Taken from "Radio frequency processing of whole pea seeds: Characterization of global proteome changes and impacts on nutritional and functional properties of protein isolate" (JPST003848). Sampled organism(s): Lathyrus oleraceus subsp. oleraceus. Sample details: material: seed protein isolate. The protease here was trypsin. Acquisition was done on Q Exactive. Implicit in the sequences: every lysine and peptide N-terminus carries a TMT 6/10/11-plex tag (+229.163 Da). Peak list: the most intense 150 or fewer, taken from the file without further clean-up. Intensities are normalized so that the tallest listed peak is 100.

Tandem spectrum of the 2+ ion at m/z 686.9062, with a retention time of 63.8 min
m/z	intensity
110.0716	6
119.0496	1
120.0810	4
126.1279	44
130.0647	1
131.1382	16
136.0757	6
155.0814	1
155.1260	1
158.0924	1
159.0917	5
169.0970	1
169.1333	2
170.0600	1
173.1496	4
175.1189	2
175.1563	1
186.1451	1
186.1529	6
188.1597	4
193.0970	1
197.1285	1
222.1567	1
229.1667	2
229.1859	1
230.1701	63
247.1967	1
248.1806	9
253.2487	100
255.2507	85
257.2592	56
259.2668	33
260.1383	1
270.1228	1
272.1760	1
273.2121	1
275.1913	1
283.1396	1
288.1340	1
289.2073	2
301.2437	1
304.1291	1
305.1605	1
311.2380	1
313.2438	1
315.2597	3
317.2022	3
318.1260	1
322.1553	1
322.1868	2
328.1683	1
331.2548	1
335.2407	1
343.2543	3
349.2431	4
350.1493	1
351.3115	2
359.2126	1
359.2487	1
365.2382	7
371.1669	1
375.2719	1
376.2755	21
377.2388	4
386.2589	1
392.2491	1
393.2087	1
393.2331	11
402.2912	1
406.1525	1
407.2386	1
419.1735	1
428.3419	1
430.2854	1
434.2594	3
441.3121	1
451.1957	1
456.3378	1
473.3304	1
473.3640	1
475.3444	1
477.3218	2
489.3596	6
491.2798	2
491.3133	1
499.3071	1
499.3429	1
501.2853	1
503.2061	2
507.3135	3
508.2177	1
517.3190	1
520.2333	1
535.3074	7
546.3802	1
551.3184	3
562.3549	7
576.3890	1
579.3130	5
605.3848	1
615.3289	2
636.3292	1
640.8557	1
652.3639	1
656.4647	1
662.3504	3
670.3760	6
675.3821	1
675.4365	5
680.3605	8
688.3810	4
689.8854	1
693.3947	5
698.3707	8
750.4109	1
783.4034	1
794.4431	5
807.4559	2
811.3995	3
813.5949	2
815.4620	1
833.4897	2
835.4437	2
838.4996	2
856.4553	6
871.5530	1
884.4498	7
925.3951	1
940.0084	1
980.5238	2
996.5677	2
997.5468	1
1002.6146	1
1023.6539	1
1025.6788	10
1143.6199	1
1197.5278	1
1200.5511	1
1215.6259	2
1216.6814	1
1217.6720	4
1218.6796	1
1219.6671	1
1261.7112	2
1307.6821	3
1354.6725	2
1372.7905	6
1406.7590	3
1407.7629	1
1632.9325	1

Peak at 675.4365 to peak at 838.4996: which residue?
The peaks are 163.0631 apart, matching tyrosine (Y) with residue mass 163.0633.

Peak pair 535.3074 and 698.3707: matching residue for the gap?
The spacing comes out at 163.0633. That corresponds to tyrosine (Y), residue mass 163.0633.

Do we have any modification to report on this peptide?
No, none to report.

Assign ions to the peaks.
376.2755 is y1 | 489.3596 is y2 | 675.4365 is y3 | 838.4996 is y4 | 996.5677 is y6 | 377.2388 is b1 | 434.2594 is b2 | 535.3074 is b3 | 698.3707 is b4 | 884.4498 is b5 | 359.2487 is y1-NH3 | 680.3605 is b4-H2O | 349.2431 is a1 | 507.3135 is a3 | 670.3760 is a4 | 856.4553 is a5 | 120.0810 is immonium F | 136.0757 is immonium Y | 159.0917 is immonium W | 230.1701 is tag ion | 126.1279 is tag reporter | 131.1382 is tag reporter

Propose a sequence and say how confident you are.
FGTYWIK
Assignment confidence: confident, 99%

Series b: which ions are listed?
b1, b2, b3, b4 and b5.

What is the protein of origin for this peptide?
Monodehydroascorbate reductase (Q40977, Pisum sativum), residues 380 to 386; the same sequence is also encoded elsewhere (other genes: 2).

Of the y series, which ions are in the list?
y1, y2, y3, y4 and y6.

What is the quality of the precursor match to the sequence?
Theoretical m/z 686.9051; mass error +1.6 ppm.